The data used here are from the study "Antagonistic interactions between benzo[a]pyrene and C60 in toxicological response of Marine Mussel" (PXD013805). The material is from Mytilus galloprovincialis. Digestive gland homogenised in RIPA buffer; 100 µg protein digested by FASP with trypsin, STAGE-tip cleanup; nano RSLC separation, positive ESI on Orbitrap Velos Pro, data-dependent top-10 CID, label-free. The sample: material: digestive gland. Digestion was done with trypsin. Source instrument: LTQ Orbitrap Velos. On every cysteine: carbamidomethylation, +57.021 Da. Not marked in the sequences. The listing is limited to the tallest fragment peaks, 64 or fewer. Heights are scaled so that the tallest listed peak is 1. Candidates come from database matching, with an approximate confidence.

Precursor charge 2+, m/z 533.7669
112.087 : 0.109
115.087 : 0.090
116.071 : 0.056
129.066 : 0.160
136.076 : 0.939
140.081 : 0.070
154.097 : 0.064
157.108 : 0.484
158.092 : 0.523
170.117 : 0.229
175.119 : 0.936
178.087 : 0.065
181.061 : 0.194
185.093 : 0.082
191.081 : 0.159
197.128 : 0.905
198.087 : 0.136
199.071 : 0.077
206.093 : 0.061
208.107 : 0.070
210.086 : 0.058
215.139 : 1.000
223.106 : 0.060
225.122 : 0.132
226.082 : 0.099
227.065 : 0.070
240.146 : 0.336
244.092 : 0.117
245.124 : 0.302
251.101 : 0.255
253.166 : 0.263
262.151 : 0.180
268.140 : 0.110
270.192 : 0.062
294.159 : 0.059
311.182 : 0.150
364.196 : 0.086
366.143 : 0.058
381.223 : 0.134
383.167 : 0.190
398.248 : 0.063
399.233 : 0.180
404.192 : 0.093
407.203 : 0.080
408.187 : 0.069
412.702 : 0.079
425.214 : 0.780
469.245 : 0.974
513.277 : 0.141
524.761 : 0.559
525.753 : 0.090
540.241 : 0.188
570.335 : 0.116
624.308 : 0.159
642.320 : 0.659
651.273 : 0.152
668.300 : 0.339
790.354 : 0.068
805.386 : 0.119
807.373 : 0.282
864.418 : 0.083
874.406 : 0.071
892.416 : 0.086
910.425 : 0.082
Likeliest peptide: EIRQDYSR
Confidence in the match: very high
PTMs: none | Calculated monoisotopic mass: 1065.5203 Da | Explained intensity: 71% | Bond coverage: 7 of 7 | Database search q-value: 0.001 | Neutral mass: 1065.519 Da | Residues the ladder does not order: none
Assignments: immonium R-NH3 (112.087); immonium Y (136.076); y1-H2O (157.108); y1-NH3 (158.092); y1 (175.119); a2 (215.139); internal YS-CO (223.106); b2-H2O (225.122); internal QD (244.092); y2-NH3 (245.124); internal YS (251.101); y2 (262.151); internal IR (270.192); b3-H2O (381.223); internal IRQ (398.248); b3 (399.233); y6-NH3^2 (404.192); y3-H2O (407.203); y3-NH3 (408.187); y6^2 (412.702); y3 (425.214); y7^2 (469.245); internal IRQD (513.277); p-H2O^2 (524.761); y4 (540.241); b5-H2O (624.308); b5 (642.320); y5-NH3 (651.273); y5 (668.300); b6 (805.386); y6-NH3 (807.373); a7 (864.418); b7-H2O (874.406); b7 (892.416)